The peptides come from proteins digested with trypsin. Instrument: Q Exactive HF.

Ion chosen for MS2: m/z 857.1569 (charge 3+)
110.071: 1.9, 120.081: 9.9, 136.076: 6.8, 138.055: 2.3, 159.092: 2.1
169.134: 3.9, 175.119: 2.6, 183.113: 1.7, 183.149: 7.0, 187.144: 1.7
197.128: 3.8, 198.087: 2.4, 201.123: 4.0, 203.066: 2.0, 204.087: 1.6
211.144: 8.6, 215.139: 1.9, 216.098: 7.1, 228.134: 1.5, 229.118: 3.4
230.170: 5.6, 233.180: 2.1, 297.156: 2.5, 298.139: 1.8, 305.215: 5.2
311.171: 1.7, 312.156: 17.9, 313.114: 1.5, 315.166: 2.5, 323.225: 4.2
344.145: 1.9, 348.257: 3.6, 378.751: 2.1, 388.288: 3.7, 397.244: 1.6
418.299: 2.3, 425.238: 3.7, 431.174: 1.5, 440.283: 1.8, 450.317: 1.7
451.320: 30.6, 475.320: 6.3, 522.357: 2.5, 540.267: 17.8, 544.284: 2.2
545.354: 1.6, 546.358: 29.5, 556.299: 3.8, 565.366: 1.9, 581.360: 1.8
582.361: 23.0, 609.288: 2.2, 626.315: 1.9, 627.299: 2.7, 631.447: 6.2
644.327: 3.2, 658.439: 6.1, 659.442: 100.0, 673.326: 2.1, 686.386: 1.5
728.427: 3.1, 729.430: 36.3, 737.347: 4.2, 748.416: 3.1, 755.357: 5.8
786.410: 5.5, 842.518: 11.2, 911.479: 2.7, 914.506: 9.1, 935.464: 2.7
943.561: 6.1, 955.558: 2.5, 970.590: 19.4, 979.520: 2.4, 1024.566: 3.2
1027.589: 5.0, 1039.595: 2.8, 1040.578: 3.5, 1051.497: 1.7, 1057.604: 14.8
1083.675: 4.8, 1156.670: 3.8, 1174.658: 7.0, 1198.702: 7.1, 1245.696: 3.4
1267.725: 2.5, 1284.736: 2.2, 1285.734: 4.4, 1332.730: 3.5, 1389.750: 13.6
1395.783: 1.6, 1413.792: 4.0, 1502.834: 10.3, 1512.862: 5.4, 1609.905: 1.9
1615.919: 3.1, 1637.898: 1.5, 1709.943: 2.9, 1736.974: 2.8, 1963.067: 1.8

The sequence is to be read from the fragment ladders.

The neutral mass is 2568.449 Da for the 3+ precursor at m/z 857.1569.

Reading from the C-terminal end, the y series starts at water plus a proton (19.018):
y1 451.320: +432.302 = K(+304.21)
y2 582.361: +131.041 = M
y3 729.430: +147.069 = F
y4 842.518: +113.088 = L/I
y5 943.561: +101.043 = T
y6 1057.604: +114.043 = N
y7 1156.670: +99.066 = V
y8 1284.736: +128.066 = Q
From the last y ion to the intact peptide (MH+): 1284.72 = residues not identified by this step

b ions read from the N-terminal end; the starting point is a proton (1.007):
b2 475.320: +474.313 = perhaps A + V, or G + L/I, after taking off the terminal +304.21 (order unknown)
b3 546.358: +71.038 = A
b4 659.442: +113.084 = L/I
b? 970.590: +311.148 = residues not identified by this step
b? 1083.675: +113.085 = L/I
b? 1198.702: +115.027 = D
b? 1285.734: +87.032 = S
b? 1413.792: +128.058 = Q
b? 1512.862: +99.070 = V

From these steps alone: [474.313]AL[311.148]LDSQVNTLFMK(+304.21). I and L are not distinguished.

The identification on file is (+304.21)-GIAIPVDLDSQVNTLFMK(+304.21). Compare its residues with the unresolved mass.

474.313 Da is (+304.21)-GI, whose residues add up to 474.313.
311.148 Da is PVD, whose residues add up to 311.148.
Calculated mass 2568.448 Da; observed 2568.449 Da.

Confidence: very strong, 99%
Assigned peaks:
451.32  y1
582.36  y2
729.43  y3
842.52  y4
943.56  y5
1057.60  y6
1156.67  y7
1284.74  y8
686.39  y9^2
475.32  b2
546.36  b3
659.44  b4
970.59  b7
1083.68  b8
1198.70  b9
1285.73  b10
1413.79  b11
1512.86  b12
1039.60  y6-H2O
1040.58  y6-NH3
1267.73  b10-H2O
1395.78  b11-H2O
1709.94  b14-H2O
631.45  a4
169.13  int. PV-CO
183.15  int. IP-CO
187.14  int. TL-CO
197.13  int. PV
198.09  int. SQ-H2O
201.12  int. DL-CO
203.07  int. DS
211.14  int. IP
215.14  int. TL
216.10  int. SQ
228.13  int. QV
229.12  int. DL
297.16  int. SQV-H2O
312.16  int. PVD
315.17  int. SQV
344.15  int. DLD
425.24  int. IPVD
540.27  int. PVDLD
627.30  int. PVDLDS
120.08  Imm-F
305.22  cleaved tag